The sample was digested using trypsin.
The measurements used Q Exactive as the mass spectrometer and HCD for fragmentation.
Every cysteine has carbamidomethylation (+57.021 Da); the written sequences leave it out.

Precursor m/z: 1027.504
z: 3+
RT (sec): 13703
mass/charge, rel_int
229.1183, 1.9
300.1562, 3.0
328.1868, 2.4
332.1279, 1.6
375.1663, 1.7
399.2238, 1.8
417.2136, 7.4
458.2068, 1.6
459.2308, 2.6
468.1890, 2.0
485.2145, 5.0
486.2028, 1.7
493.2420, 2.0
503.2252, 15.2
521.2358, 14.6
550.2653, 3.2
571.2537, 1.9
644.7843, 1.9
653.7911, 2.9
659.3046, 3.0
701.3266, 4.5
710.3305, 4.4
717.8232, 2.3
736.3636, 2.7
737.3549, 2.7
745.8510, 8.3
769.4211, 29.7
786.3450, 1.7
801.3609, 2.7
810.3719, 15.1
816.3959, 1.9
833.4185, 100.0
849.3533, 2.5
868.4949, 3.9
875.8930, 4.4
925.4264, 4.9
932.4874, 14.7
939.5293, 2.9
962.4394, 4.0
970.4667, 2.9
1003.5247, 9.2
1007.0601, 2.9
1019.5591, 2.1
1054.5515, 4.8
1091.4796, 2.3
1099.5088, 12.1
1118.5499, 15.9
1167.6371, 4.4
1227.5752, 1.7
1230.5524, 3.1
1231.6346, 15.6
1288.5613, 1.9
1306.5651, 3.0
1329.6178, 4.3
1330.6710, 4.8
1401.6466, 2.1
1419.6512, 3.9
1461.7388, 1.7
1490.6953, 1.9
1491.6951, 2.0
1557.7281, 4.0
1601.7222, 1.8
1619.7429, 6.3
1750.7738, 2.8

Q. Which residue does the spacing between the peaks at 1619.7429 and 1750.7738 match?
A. The difference is 131.0309, which corresponds to methionine (M), residue mass 131.0405.

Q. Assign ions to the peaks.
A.
  833.4185 y7
  769.4211 y7-CH4SO
  1118.5499 y10
  1231.6346 y11
  503.2252 b6-H2O
  932.4874 y8
  521.2358 b6
  1003.5247 y9
  417.2136 y7^2
  1619.7429 b16
  1054.5515 y10-CH4SO
  1167.6371 y11-CH4SO
  962.4394 b10
  1419.6512 b14
  550.2653 y4
  300.1562 IDA internal
  659.3046 PSVEM(+15.99)V internal
  1306.5651 b13
  939.5293 y9-CH4SO
  1750.7738 b17
  736.3636 y6
  849.3533 b9
  328.1868 VID internal
  1091.4796 b11
  1401.6466 b14-H2O
  493.2420 a6
  1491.6951 b15 13C
  229.1183 ID internal
  1490.6953 b15
  571.2537 PCALE internal
  1288.5613 b13-H2O
  816.3959 y7-NH3
  399.2238 VIDA internal
  1601.7222 b16-H2O
  1461.7388 y13
  375.1663 b4-H2O
  332.1279 AEM internal

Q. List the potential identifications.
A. {"GTSFGAPCALENTLAEMVIDAVPSVEM(+15.99)VR": "90%"}

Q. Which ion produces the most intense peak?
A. The peak at m/z 833.4185 comes from y7, that is, the last 7 residues (PSVEMVR), charge 1+.

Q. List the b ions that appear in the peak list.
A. b6, b9, b10, b11, b13, b14, b15, b16 and b17.

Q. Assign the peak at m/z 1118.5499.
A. The identity of the m/z 1118.5499 peak is y10: the last 10 residues (DAVPSVEMVR), charge 1+.

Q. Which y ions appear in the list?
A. y4, y6, y7, y8, y9, y10, y11 and y13.